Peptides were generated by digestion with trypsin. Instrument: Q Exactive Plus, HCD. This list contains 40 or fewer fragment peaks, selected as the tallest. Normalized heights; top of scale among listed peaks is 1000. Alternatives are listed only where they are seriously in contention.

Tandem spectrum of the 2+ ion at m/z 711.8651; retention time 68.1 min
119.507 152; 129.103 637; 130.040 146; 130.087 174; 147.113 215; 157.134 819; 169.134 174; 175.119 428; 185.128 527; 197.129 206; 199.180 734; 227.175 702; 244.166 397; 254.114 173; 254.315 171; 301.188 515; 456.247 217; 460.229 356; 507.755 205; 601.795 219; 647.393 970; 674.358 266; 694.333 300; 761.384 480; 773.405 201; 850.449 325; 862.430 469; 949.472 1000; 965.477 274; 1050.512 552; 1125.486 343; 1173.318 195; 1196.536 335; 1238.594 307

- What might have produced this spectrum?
  ALSTTSTSTINGNR (confidence 99%)

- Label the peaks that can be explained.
  y9 949.47, a2 157.13, y10 1050.51, b2 185.13, y7 761.38, y8 862.43, y1 175.12, a3 244.17, y4 460.23, y12 1238.59, y6 674.36, b5-H2O 456.25